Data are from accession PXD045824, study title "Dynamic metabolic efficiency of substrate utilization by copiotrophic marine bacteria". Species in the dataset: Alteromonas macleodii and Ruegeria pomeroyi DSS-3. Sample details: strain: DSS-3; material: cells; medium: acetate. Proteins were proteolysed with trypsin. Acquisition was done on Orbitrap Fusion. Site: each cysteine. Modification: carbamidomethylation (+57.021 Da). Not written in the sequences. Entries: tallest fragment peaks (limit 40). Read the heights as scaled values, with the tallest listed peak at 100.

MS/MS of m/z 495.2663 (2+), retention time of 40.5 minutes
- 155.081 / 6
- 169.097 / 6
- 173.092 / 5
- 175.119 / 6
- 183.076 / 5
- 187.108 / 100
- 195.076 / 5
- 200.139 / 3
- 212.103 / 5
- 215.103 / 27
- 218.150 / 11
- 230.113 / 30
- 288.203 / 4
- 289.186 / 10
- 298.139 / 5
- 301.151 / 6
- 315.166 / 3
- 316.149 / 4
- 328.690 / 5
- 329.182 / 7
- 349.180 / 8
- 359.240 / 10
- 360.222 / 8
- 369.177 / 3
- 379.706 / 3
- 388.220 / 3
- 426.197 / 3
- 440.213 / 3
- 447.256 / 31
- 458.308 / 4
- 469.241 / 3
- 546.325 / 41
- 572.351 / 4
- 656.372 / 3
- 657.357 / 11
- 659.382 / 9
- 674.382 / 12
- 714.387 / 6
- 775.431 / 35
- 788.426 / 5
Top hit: DVTQVSAAAK
Probability correct: 99%
Modified residues: none | Monoisotopic mass: 988.5189 Da | Share of listed intensity explained: 80% | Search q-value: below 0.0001 | Observed mass: 988.518 Da | Order not shown by the fragments: D1-V2, A9-K10
Labelled peaks: a2 187.108, y6 546.325, y8 775.431, y5 447.256, int. TQ 230.113, b2 215.103, y7 674.382, y7-17 657.357, y2 218.150, y3 289.186, y4 360.222, y7-17^2 329.182, int. SAAA 301.151, b3-18 298.139, y7-18^2 328.690, int. TQ-18 212.103, b3 316.149, int. QVS 315.166, y2-18 200.139, y8-17^2 379.706, y8^2 388.220, y7-18 656.372, b4-18 426.197